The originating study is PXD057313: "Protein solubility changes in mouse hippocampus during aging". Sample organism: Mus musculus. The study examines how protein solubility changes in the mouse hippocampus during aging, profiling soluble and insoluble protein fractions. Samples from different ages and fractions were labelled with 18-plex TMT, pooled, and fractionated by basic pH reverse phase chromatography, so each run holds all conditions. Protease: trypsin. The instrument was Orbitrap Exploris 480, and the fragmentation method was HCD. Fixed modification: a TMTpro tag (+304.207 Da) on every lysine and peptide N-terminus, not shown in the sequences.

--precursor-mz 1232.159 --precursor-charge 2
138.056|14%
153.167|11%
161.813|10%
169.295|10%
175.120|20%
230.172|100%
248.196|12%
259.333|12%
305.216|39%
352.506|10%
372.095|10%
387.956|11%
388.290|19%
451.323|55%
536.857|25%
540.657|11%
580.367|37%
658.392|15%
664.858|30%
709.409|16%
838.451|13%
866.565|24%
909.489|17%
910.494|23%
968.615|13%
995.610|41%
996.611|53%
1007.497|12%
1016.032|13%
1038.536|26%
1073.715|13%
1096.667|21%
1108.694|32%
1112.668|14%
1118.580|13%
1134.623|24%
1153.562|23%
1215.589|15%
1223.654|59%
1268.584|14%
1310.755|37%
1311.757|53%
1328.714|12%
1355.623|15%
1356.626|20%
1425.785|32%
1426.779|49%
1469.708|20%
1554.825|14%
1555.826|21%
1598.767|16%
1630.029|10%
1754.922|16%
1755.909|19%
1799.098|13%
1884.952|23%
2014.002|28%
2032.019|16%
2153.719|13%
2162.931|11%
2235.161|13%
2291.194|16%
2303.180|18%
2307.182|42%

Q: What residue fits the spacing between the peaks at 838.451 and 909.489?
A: Delta = 71.038; match: alanine (A) (residue mass 71.037).

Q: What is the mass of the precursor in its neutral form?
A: 2462.303 Da, from (m/z − 1.00728) × 2.

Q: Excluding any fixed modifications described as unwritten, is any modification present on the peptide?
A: No, none.

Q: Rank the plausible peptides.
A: EKEISDDEAEEEK
Match probability: 99%

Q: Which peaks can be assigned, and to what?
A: y1+ +K 451.323, y2+ +E 580.367, y3+ +E 709.409, y4+ +E 838.451, y5+ +A 909.489, y6+ +E 1038.536, y7+ +D 1153.562, y8+ +D 1268.584, y9+ +S 1355.623, b2+ +EK 866.565, b3+ +E 995.610, b4+ +I 1108.694, b6+ +SD 1310.755, b7+ +D 1425.785, b8+ +E 1554.825, b10+ +AE 1754.922, parent-NH3++ 1223.654, whole tag 305.216, b6+ M+1 1311.757, y9+ M+1 1356.626, b7+ M+1 1426.779, b8+ M+1 1555.826